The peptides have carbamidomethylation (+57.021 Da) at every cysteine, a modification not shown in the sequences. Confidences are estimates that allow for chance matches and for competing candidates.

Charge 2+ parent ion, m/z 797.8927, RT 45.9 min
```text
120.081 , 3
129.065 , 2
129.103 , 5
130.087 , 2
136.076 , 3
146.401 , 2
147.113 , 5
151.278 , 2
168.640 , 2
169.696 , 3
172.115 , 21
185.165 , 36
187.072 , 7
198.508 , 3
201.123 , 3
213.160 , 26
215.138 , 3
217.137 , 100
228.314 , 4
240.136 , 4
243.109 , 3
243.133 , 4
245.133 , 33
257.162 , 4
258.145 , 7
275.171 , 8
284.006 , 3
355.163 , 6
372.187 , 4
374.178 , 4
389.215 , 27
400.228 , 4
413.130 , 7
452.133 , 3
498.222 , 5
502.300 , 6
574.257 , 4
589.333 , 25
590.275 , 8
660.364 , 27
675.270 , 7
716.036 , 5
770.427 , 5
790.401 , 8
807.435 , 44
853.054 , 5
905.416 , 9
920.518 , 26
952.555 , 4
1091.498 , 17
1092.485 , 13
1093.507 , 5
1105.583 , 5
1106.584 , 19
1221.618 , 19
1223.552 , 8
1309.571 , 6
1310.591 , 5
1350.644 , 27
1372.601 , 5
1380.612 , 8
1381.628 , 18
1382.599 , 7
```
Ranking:
- MIEDGEIFASINQK - secure
Mods: none | Formula: C69H111N17O24S | Calculated monoisotopic mass: 1593.7709 Da | Precursor mass error: -0.0 ppm | Matched intensity: 62% | Bond coverage: 11 of 13 | Protein match: COP9 signalosome complex subunit 3 (COPS3, Q9UNS2) | Protein positions: 341-354 | Taxon: Homo sapiens | Measured neutral mass: 1593.771 Da | Stretches of unproven order: M1-I2, G5-E6
Assigned peaks:
mz,ion
217.137,a2
807.435,y7
245.133,b2
660.364,y6
1350.644,y12
389.215,y3
920.518,y8
589.333,y5
1106.584,y10
1221.618,y11
275.171,y2
790.401,y7-NH3
187.072,internal GE
258.145,y2-NH3
675.270,b6
502.300,y4
1093.507,b10
147.113,y1
129.103,y1-H2O
372.187,y3-NH3
374.178,b3
257.162,y2-H2O
243.133,internal IE
243.109,internal NQ
215.138,internal IE-CO
201.123,internal SI
120.081,immonium F
130.087,y1-NH3

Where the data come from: Sample species: Homo sapiens. The technique used to fragment the peptides was HCD.